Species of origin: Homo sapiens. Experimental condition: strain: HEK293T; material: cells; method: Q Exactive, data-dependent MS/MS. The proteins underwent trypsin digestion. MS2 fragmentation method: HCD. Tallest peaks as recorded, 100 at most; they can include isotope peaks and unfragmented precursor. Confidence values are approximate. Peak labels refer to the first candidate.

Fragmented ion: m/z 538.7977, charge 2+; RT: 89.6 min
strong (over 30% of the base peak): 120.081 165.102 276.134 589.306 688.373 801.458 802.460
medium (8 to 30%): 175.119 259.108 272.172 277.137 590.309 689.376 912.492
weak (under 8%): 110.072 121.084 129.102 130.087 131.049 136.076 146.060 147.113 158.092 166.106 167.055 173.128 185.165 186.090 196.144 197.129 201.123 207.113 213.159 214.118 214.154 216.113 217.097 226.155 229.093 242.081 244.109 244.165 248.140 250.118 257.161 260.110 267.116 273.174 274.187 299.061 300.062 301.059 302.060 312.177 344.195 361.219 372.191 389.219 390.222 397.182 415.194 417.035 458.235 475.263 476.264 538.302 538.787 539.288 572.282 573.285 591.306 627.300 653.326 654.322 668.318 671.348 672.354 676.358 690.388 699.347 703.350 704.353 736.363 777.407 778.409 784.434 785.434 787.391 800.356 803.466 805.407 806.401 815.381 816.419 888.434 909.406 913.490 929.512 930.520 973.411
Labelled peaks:
* 175.12 = y1
* 274.19 = y2
* 361.22 = y3
* 475.26 = y4
* 589.31 = y5
* 688.37 = y6
* 801.46 = y7
* 929.51 = y8
* 276.13 = b2
* 389.22 = b3
* 158.09 = y1-17
* 257.16 = y2-17
* 344.20 = y3-17
* 458.24 = y4-17
* 572.28 = y5-17
* 671.35 = y6-17
* 784.43 = y7-17
* 912.49 = y8-17
* 259.11 = b2-17
* 372.19 = b3-17
* 699.35 = b6-17
* 248.14 = a2
* 185.17 = internal-IV-28
* 213.16 = internal-IV
* 214.12 = internal-VN
* 229.09 = internal-NN
* 415.19 = internal-VNNS
* 120.08 = imm(F)
* 121.08 = imm(F) 13C
* 260.11 = b2-17 13C
* 277.14 = b2 13C
* 390.22 = b3 13C
* 476.26 = y4 13C
* 573.29 = y5-17 13C
* 590.31 = y5 13C
* 672.35 = y6-17 13C
* 689.38 = y6 13C
* 785.43 = y7-17 13C
* 802.46 = y7 13C
* 803.47 = y7 13C2
* 913.49 = y8-17 13C
* 930.52 = y8 13C
Proposed sequence: FQIVNNSVR 0.99
PTMs: none
Chemical formula: C47H77N15O14
Precursor error: +3.2 ppm
Matched intensity: 73%
Bonds covered: 8 of 8
From protein: Centrosomal protein of 192 kDa (CEP192, Q8TEP8)
Protein positions: 2153-2161
Species: Homo sapiens
Residues the ladder does not order: none